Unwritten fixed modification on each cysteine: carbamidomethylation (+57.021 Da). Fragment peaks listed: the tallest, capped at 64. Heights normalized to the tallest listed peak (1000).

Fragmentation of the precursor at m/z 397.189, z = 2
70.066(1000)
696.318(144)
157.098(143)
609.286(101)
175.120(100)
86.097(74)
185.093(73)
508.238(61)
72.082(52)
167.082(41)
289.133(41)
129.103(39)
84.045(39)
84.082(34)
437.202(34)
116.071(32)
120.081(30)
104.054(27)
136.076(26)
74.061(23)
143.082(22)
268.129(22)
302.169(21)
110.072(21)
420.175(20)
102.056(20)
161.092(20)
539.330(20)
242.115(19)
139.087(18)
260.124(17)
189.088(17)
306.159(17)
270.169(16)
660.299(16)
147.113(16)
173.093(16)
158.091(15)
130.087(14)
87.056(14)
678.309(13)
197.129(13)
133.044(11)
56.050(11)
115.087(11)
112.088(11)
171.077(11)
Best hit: PSTAMMR
Assignment confidence: very strong
Close rivals: none
PTMs: none
Calculated monoisotopic mass: 792.3622 Da
Cleavages seen: 6 of 6
Observed mass: 792.363 Da
Order not shown by the fragments: none
Peak annotations:
70.066  immonium P
74.061  immonium T
104.054  immonium M
112.088  immonium R-17
157.098  a2
158.091  y1-17
161.092  internal ST-28
167.082  b2-18
171.077  internal ST-18
173.093  internal TA
175.120  y1
185.093  b2
189.088  internal ST
242.115  internal STA-18
260.124  internal STA
268.129  b3-18
289.133  y2-17
306.159  y2
420.175  y3-17
437.202  y3
508.238  y4
609.286  y5
678.309  y6-18
696.318  y6

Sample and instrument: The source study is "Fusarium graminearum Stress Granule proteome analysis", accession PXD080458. Sampled organism(s): Fusarium graminearum. Recorded for this sample: extract: stress granule-enriched fraction. The sample was digested using trypsin. Data were collected on Q Exactive.